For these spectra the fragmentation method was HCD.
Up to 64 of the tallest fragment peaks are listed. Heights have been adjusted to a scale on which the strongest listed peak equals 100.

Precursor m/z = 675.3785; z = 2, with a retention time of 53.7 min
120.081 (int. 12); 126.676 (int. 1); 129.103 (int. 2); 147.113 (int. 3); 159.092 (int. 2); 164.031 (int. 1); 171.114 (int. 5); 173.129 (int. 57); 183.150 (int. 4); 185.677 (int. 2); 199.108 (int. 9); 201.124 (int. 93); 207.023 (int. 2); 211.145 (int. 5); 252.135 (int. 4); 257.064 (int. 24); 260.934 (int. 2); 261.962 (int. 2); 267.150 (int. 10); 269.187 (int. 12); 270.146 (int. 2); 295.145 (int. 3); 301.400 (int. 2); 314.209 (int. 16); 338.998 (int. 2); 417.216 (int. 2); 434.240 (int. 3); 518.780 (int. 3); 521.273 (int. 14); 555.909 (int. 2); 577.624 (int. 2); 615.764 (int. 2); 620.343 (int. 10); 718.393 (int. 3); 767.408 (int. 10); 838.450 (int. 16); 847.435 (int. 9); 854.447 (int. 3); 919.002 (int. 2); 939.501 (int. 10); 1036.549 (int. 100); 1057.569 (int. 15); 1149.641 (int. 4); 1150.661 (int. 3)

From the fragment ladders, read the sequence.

For the precursor at m/z 675.3785 in charge state 2+, the neutral mass is 1348.742 Da.

Starting from water plus a proton (19.018), the y series reads from the C-terminus:
y1 147.113: +128.095 = K
y3 434.240: +287.127 = perhaps M + R, or T + W (order unknown)
y4 521.273: +87.033 = S
y5 620.343: +99.070 = V
y6 767.408: +147.065 = F
y7 838.450: +71.042 = A
y8 939.501: +101.051 = T
y9 1036.549: +97.048 = P
y10 1149.641: +113.092 = L/I
MH+ - last y ion: 200.11 = perhaps L/I + S, or T + V (order unknown)

b ladder (N-terminus first), start = proton (1.007):
b2 201.124: +200.117 = perhaps L/I + S, or T + V (order unknown)
b3 314.209: +113.085 = L/I

Together the steps give <gap 200.117>LPTAFVS<gap 287.127>K, with each open stretch written as its mass. L stands for leucine or isoleucine, which have the same mass.

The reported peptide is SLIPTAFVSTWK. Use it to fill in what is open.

The gap of 200.117 is SL, calculated 200.116.
The gap of 287.127 is TW, calculated 287.127.
Calculated mass 1348.739 Da; observed 1348.742 Da.

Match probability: 99%
Peak identities:
147.11 → y1+
434.24 → y3+
521.27 → y4+
620.34 → y5+
767.41 → y6+
838.45 → y7+
939.50 → y8+
1036.55 → y9+
518.78 → y9++
1149.64 → y10+
201.12 → b2+
314.21 → b3+
129.10 → y1-H2O+
417.22 → y3-NH3+
173.13 → a2+
171.11 → internal PT-CO
183.15 → internal IP-CO
199.11 → internal PT
211.15 → internal IP
252.14 → internal PTA-H2O
270.15 → internal PTA
120.08 → immonium F
159.09 → immonium W